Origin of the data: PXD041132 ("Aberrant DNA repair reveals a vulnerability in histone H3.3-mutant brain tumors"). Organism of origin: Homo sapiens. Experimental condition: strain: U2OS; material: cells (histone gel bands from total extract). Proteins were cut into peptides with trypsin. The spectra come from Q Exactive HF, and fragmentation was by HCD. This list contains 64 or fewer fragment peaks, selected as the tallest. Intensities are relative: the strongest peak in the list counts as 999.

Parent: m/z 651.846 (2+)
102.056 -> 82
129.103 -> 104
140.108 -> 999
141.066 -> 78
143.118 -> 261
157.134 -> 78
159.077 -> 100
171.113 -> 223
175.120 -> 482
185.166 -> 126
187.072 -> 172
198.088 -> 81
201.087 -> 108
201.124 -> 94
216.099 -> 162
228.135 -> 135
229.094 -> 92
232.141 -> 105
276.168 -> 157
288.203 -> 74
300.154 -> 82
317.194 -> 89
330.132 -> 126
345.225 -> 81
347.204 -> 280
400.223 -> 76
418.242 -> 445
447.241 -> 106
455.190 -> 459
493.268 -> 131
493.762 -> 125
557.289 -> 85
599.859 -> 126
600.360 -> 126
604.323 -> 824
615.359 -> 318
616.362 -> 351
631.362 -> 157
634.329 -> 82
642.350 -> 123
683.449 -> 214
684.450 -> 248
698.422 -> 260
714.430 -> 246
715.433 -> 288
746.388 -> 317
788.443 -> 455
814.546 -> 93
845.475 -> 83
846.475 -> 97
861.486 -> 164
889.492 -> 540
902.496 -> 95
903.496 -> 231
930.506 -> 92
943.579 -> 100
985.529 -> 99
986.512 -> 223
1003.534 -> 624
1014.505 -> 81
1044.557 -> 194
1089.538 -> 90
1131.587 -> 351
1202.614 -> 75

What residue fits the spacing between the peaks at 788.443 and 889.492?
Between the peaks lies a gap of 101.049, matching threonine (T), for which the residue mass is 101.048.

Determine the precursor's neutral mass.
Using (m/z − 1.00728) × 2, the mass is 1301.677 Da.

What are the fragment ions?
175.12 (y1 +R); 276.17 (y2 +T); 347.20 (y3 +A); 418.24 (y4 +A); 604.32 (y5 +W); 788.44 (y6 +K(+56.03)); 889.49 (y7 +T); 1003.53 (y8 +N); 187.07 (b2 +AD); 300.15 (b3 +I); 985.53 (y8-H2O); 986.51 (y8-NH3); 493.27 (y8-H2O(2+)); 493.76 (y8-NH3(2+)); 159.08 (a2); 400.22 (internal NTK(+56.03))

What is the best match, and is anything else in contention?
{"ADINTK(+56.03)WAATR": "fairly confident"}

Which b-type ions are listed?
b2 and b3.